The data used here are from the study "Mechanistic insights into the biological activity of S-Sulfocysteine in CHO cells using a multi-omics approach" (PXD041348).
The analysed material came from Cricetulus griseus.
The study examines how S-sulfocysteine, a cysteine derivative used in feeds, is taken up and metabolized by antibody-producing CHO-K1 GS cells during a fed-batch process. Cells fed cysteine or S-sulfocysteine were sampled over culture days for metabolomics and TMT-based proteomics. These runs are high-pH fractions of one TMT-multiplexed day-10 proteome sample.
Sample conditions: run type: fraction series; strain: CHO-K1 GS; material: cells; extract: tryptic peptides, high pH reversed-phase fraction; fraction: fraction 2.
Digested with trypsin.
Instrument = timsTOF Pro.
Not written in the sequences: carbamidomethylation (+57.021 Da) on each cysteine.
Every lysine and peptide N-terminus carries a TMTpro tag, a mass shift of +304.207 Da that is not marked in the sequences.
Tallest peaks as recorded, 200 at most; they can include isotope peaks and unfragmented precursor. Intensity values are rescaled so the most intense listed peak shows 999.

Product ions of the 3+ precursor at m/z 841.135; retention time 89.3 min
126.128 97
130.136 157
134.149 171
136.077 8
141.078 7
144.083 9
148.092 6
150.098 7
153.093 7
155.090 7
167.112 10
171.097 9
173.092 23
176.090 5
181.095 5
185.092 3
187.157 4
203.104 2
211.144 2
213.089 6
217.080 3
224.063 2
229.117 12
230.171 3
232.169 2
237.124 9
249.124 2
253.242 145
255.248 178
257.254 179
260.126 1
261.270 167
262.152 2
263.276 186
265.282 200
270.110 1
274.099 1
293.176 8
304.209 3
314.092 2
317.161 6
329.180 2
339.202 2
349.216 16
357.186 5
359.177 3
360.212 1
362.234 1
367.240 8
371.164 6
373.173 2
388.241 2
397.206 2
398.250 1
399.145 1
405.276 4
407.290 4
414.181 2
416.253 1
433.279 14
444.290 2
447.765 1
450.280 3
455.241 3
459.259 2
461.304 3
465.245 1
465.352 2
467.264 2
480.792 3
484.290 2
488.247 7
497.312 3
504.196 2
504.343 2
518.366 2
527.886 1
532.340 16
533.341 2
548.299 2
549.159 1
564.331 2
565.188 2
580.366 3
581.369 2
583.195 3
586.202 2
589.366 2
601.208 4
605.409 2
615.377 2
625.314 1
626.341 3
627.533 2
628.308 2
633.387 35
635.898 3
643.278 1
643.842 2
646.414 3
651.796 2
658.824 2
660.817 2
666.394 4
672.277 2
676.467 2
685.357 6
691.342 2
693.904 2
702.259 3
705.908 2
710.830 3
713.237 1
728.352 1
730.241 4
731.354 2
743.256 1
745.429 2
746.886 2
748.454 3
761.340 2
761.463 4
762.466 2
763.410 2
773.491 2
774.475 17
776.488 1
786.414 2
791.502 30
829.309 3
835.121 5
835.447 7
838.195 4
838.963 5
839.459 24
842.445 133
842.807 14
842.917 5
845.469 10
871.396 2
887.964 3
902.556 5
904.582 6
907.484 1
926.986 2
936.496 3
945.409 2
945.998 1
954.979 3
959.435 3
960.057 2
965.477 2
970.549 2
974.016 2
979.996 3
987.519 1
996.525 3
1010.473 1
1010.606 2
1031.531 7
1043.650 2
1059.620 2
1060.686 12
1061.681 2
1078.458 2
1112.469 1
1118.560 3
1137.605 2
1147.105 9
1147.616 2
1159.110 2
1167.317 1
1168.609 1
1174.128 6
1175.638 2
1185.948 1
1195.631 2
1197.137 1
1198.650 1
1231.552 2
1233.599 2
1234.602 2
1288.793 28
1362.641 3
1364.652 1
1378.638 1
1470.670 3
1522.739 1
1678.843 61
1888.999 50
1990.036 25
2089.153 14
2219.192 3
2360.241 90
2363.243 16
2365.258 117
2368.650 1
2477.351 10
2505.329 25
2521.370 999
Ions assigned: parent = 2521.370; reporter ion = 134.149; reporter ion = 130.136; reporter ion = 126.128; y15 = 1888.999; b3 = 633.387; y4 = 791.502; y9 = 1288.793; y16 = 1990.036; y4-NH3 = 774.475; b2 = 532.340; b1 = 433.279; y7 = 1060.686; b5 = 845.469; b7 = 1031.531; b17(2+) = 1174.128; y5 = 904.582; y13(2+) = 838.963; parent-H2O(3+) = 835.121; a1 = 405.276; y9-H2O(2+) = 635.898; y15-NH3(2+) = 936.496; y2(2+) = 304.209; y14-NH3(2+) = 887.964; b10 = 1362.641; b8 = 1118.560; b3-H2O = 615.377; a2 = 504.343; b9 = 1233.599; y7 13C = 1061.681; y10-NH3(2+) = 693.904; b9 13C = 1234.602; y4-H2O = 773.491; y5-NH3(2+) = 444.290; y7-NH3 = 1043.650; b2 13C = 533.341
Proposed peptide: QVTPDGESDEVGVIPSKR (high, 90%)
Modified residues: only the fixed ones
Molecular formula: C96[13C]14H183N25[15N]4O37
Theoretical neutral mass: 2520.3681 Da
Share of listed intensity explained: 46%
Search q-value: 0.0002
Neutral mass: 2520.383 Da
Order not fixed by the main ion series: P4-D5, G6-E7, G12-V13, P15-S16